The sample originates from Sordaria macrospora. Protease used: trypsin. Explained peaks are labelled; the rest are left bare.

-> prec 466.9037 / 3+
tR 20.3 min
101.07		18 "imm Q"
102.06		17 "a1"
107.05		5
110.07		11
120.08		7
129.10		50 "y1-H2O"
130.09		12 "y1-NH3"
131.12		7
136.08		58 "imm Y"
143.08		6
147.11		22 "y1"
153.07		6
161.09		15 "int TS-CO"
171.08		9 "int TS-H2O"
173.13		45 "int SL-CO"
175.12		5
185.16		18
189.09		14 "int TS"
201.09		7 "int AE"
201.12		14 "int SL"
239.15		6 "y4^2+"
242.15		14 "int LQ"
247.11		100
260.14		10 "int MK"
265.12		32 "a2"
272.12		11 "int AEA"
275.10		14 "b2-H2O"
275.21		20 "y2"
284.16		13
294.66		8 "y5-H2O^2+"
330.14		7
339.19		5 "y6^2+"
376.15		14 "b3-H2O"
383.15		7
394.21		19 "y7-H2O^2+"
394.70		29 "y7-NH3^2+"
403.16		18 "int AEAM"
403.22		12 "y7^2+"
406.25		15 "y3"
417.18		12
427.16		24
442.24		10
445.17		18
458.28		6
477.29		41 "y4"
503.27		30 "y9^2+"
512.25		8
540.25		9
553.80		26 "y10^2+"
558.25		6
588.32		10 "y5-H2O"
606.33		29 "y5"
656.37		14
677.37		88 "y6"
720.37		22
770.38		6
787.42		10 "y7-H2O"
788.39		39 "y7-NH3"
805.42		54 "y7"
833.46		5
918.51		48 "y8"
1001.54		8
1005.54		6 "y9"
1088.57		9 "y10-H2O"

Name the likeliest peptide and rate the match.
EYTSLQAEAMKK 0.99

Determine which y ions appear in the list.
y1, y2, y3, y4, y5, y6, y7, y8, y9 and y10.

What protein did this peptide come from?
Structural maintenance of chromosomes protein (SMACR_04013, A0A8S8ZMK8), residues 408 to 419.

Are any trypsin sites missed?
No cut occurred after K11, so the count is 1.

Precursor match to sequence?
Error in ppm: +2.3 (calculated m/z 466.9026).